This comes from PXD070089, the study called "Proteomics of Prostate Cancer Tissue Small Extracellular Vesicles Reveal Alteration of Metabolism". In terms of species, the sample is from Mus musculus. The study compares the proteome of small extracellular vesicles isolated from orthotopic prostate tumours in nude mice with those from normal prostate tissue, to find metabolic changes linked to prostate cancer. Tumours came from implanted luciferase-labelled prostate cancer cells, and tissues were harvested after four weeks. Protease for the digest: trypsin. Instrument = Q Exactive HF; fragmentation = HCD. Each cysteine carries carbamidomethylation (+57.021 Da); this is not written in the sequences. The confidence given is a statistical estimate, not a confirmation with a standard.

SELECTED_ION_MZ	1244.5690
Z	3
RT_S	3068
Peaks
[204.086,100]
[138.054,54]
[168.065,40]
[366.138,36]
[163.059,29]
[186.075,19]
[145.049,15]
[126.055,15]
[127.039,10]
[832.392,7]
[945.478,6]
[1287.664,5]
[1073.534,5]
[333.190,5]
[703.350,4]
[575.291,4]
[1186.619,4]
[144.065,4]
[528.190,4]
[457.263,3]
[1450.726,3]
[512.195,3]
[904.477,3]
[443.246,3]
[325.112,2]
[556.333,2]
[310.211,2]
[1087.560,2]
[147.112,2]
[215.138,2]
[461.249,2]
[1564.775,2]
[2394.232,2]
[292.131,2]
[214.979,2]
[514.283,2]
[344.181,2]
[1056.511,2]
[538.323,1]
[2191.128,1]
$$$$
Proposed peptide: not identified
Neutral mass: 3730.685 Da